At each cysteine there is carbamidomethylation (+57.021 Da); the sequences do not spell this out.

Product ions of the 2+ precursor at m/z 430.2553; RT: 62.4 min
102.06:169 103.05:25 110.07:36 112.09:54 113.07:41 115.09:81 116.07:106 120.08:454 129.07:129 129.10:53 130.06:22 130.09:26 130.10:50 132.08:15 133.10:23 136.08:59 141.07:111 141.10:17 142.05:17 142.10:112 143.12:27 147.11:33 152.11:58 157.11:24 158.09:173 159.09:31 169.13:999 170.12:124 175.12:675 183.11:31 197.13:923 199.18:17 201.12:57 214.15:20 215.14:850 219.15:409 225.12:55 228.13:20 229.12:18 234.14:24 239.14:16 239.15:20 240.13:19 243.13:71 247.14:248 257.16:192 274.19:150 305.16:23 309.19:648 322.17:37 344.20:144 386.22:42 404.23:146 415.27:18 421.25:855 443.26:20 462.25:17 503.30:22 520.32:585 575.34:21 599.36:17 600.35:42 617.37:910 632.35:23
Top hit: ELPVFVR
Certainty: 95%
Mods: none
Chemical formula: C41H66N10O10
Explained intensity: 85%
Bonds covered: 5 of 6
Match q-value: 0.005
Stretches of unproven order: E1-L2
Interpreted peaks: 102.06 = a1; 112.09 = R-NH3 immonium; 120.08 = F immonium; 157.11 = y1-H2O; 158.09 = y1-NH3; 169.13 = PV-CO internal; 175.12 = y1; 197.13 = PV internal; 215.14 = a2; 219.15 = VF-CO internal; 225.12 = b2-H2O; 243.13 = b2; 247.14 = VF internal; 257.16 = y2-NH3; 274.19 = y2; 309.19 = y5 2+; 322.17 = b3-H2O; 344.20 = PVF internal; 404.23 = y3-NH3; 421.25 = y3; 443.26 = PVFV internal; 503.30 = y4-NH3; 520.32 = y4; 600.35 = y5-NH3; 617.37 = y5

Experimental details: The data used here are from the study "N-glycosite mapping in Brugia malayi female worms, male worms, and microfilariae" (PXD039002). Sampled organism(s): Brugia malayi. The sample: material: microfilariae; time: microfilariae; treatment: PNGase F deglycosylation in 18O water; extract: total tryptic peptides (no enrichment). The proteins had been digested by trypsin. Tandem mass spectra were obtained on Q Exactive by means of HCD fragmentation.